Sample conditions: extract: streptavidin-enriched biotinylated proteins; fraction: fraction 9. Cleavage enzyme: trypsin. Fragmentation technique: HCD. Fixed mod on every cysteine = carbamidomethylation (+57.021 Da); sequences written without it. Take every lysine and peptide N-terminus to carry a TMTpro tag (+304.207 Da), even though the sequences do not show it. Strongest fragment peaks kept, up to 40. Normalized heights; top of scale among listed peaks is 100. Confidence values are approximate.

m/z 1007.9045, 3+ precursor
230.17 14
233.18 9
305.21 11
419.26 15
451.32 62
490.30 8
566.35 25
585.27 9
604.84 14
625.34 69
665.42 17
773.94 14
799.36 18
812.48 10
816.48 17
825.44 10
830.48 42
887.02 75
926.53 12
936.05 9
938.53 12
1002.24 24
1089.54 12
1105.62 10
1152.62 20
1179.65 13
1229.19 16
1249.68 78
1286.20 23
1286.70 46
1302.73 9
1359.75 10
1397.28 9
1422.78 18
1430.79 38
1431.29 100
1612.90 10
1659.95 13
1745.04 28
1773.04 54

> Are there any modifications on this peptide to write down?
No reportable modification.

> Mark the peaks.
451.32	y1 +K
566.35	y2 +D
665.42	y3 +V
812.48	y4 +F
926.53	y5 +N
1152.62	y7 +PE
1249.68	y8 +P
625.34	y8++
419.26	b1 +N
490.30	b2 +A
825.44	b5 +STF
938.53	b6 +I
604.84	b8++ +NR
773.94	b12++
1659.95	b13 +I
830.48	b13++
1773.04	b14 +L
887.02	b14++
1105.62	b18++
1286.20	b21++ +FVD
1745.04	a14
1002.24	precursor-NH3+++
585.27	internal PPENF
305.21	cleaved tag
1286.70	b21++ M+1

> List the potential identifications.
- NASTFINRPALGILPPENFVDK	high

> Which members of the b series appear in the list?
b1, b2, b5, b6, b8, b12, b13, b14, b18 and b21.

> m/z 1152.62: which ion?
m/z 1152.62, ion y7, the last 7 residues (PENFVDK), charge 1+.

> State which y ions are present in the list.
y1, y2, y3, y4, y5, y7 and y8.

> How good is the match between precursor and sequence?
-0.9 ppm, based on a calculated m/z of 1007.9054.